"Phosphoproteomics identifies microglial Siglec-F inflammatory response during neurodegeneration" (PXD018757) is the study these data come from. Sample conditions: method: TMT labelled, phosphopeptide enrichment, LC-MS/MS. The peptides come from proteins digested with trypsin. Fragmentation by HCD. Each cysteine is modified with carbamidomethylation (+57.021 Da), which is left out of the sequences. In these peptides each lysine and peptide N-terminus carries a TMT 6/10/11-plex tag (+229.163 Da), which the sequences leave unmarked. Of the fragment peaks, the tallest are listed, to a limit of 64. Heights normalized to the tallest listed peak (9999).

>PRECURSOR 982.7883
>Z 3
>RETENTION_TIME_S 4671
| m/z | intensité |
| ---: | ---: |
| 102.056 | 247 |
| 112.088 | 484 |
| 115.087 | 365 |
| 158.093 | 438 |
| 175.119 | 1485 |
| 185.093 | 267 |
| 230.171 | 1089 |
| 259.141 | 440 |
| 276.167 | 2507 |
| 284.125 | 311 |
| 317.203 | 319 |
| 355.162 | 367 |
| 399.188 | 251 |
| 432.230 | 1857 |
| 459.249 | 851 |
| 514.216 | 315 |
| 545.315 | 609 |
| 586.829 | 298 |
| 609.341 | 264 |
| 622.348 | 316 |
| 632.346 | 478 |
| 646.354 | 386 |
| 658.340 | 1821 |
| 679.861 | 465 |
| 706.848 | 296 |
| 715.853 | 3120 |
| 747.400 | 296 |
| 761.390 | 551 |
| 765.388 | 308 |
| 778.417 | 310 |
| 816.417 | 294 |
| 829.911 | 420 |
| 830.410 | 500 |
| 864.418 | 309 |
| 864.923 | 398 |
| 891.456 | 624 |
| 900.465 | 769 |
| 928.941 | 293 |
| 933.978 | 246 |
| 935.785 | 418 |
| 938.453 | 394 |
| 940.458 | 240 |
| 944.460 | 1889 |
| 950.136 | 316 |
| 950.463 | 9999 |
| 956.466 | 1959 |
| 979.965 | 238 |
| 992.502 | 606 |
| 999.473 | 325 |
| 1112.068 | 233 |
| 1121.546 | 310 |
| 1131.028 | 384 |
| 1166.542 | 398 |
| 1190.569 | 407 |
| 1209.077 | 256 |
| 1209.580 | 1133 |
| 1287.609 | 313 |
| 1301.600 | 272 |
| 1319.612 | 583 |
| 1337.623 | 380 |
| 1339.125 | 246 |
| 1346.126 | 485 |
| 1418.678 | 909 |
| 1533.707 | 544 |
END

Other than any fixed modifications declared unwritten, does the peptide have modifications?
Reportable modification: yes; phosphorylation on S14.

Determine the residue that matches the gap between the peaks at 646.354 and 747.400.
The gap comes to 101.046. The residue that fits is threonine (T), residue mass 101.048.

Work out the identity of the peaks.
m/z 175.119: y1
m/z 276.167: y2
m/z 646.354: y6
m/z 747.400: y7
m/z 891.456: y9
m/z 992.502: y10
m/z 1121.546: y11
m/z 317.203: b1
m/z 432.230: b2
m/z 545.315: b3
m/z 632.346: b4
m/z 761.390: b5
m/z 459.249: b6 2+
m/z 658.340: b10 2+
m/z 715.853: b11 2+
m/z 765.388: b12 2+
m/z 829.911: b13 2+
m/z 158.093: y1-NH3
m/z 259.141: y2-NH3
m/z 816.417: y8-H2O
m/z 1190.569: y12-H3PO4
m/z 1319.612: y13-H3PO4
m/z 1418.678: y14-H3PO4
m/z 1533.707: y15-H3PO4
m/z 1209.077: y23-H3PO4 2+
m/z 900.465: b6-NH3
m/z 706.848: b11-H2O 2+
m/z 864.418: b14-H3PO4 2+
m/z 928.941: b15-H3PO4 2+
m/z 1337.623: b24-H3PO4 2+
m/z 950.136: p-H3PO4 3+
m/z 185.093: int. PS
m/z 399.188: int. PSVD
m/z 514.216: int. PSVDD
m/z 102.056: imm E
m/z 112.088: imm R-NH3
m/z 230.171: tag ion
m/z 830.410: b13 2+ isotope
m/z 864.923: b14-H3PO4 2+ isotope

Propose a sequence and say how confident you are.
1) SDISERPSVDDVES[Phospho]ETGSTGALETR	confident, 99%

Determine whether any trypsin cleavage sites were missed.
No missed sites.

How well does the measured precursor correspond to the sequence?
Theory gives m/z 982.7853; the error is then +3.0 ppm.

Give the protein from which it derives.
Phospholipid transfer protein C2CD2L (C2cd2l, Q80X80), residues 606 to 630; it is shared, with other genes numbering 1.